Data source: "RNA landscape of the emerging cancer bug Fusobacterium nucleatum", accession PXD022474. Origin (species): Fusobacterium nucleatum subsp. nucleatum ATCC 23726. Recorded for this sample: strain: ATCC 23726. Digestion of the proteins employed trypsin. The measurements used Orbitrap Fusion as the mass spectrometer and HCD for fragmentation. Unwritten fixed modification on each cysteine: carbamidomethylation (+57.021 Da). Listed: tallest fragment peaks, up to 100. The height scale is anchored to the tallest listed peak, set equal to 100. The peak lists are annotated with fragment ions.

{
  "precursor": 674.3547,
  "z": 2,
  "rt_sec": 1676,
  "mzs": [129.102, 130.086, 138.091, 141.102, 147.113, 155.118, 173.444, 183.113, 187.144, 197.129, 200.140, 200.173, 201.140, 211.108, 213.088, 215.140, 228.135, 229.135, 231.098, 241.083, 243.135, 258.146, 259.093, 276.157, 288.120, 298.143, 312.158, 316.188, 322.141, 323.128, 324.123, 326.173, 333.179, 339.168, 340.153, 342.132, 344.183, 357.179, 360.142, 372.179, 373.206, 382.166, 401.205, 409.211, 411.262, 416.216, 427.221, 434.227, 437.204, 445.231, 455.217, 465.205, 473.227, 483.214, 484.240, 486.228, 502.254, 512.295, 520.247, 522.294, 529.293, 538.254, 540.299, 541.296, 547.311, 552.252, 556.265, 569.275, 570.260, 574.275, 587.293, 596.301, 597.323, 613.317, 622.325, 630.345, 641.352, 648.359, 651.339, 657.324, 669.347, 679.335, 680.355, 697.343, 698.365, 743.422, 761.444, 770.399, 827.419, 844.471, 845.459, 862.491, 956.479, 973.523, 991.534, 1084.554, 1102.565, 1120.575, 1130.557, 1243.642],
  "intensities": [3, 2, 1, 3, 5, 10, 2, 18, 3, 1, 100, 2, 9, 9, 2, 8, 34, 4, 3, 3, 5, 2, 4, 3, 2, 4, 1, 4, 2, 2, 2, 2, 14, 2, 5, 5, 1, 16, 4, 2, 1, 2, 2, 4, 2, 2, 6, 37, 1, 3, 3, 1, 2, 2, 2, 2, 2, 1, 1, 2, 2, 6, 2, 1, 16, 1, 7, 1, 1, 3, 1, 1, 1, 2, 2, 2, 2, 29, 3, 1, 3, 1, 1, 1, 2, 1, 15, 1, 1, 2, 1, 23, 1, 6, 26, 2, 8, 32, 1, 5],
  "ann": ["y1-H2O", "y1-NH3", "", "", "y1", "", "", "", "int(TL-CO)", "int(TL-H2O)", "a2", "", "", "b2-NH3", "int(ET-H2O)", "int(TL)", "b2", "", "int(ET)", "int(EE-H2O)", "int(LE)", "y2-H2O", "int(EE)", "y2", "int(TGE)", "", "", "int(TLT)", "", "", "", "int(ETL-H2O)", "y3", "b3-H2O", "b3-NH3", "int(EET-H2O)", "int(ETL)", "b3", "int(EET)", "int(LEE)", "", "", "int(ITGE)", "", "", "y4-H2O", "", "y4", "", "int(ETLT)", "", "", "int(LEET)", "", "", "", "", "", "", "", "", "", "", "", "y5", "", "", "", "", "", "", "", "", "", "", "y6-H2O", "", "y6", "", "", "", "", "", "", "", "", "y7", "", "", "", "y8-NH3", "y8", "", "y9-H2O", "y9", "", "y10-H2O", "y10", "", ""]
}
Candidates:
1) NLEETLTITGEK, probability 0.99
Calculated monoisotopic mass: 1346.6929 Da; Precursor error: +1.4 ppm; Bond coverage: 10 of 11; Protein match: Oxidoreductase, NAD-binding domain protein (wlbA, D5RFG6); Protein positions: 247-258; Organism: Fusobacterium nucleatum; Order taken from the database: N1-L2